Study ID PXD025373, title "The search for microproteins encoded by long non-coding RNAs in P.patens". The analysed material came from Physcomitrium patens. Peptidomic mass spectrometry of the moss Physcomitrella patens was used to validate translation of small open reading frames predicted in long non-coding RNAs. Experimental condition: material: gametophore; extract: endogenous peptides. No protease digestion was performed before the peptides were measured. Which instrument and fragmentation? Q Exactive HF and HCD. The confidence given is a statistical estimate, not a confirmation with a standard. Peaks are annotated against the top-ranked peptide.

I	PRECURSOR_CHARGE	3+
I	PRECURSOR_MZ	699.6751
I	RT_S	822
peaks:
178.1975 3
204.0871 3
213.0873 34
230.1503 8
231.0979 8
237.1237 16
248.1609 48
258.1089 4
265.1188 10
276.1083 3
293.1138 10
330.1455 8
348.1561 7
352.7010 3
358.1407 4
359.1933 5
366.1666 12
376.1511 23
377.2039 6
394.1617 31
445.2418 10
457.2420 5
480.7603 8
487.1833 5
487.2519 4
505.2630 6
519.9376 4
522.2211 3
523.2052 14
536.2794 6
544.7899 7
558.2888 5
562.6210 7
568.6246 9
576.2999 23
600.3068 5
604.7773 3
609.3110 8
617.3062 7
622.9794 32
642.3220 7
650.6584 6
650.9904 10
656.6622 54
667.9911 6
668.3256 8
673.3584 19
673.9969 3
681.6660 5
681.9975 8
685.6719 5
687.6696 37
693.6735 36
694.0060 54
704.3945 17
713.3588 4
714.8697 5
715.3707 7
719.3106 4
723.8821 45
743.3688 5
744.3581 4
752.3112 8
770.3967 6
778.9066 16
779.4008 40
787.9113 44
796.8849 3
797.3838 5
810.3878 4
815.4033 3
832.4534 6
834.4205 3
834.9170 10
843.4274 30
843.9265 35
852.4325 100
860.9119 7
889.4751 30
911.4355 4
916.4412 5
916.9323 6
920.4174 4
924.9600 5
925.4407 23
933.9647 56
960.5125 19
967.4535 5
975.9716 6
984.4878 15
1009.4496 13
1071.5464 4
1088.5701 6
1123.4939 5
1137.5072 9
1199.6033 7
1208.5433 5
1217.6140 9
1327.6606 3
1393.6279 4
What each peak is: 248.1609 is y2 | 377.2039 is y3 | 505.2630 is y4 | 576.2999 is y5 | 704.3945 is y6 | 352.7010 is y6^2+ | 832.4534 is y7 | 889.4751 is y8 | 445.2418 is y8^2+ | 960.5125 is y9 | 480.7603 is y9^2+ | 1088.5701 is y10 | 544.7899 is y10^2+ | 1217.6140 is y11 | 609.3110 is y11^2+ | 673.3584 is y12^2+ | 723.8821 is y13^2+ | 787.9113 is y14^2+ | 852.4325 is y15^2+ | 568.6246 is y15^3+ | 933.9647 is y16^2+ | 622.9794 is y16^3+ | 984.4878 is y17^2+ | 656.6622 is y17^3+ | 231.0979 is b2 | 394.1617 is b3 | 523.2052 is b4 | 752.3112 is b6 | 1009.4496 is b8 | 1137.5072 is b9 | 1208.5433 is b10 | 604.7773 is b10^2+ | 1393.6279 is b12 | 796.8849 is b14^2+ | 860.9119 is b15^2+ | 925.4407 is b16^2+ | 230.1503 is y2-H2O | 359.1933 is y3-H2O | 487.2519 is y4-H2O | 558.2888 is y5-H2O | 1071.5464 is y10-NH3 | 536.2794 is y10-NH3^2+ | 1199.6033 is y11-H2O | 600.3068 is y11-H2O^2+ | 715.3707 is y13-NH3^2+ | 778.9066 is y14-H2O^2+ | 779.4008 is y14-NH3^2+ | 843.4274 is y15-H2O^2+ | 843.9265 is y15-NH3^2+ | 924.9600 is y16-H2O^2+ | 213.0873 is b2-H2O | 376.1511 is b3-H2O | 366.1666 is a3 | 693.6735 is prec-H2O^3+ | 694.0060 is prec-NH3^3+ | 237.1237 is internal TY-CO | 258.1089 is internal EQ | 265.1188 is internal TY | 293.1138 is internal YE | 457.2420 is internal KEQA | 522.2211 is internal TYEQ | 797.3838 is b14^2+ 13C
Sequence: (ac)-STYEQTKEQAGQKAQETK (prob. 0.99)
Mods: acetylation on the N-terminus
Elemental formula: C87H141N25O35
Calculated mass: 2096.0022 Da
Explained intensity: 83%
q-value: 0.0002
Source protein: Uncharacterized protein (LOC112289950, A9SU25)
Protein positions: 2-19
Protein's organism: Physcomitrium patens
Measured neutral mass: 2096.003 Da
Order not fixed by the main ion series: T17-K18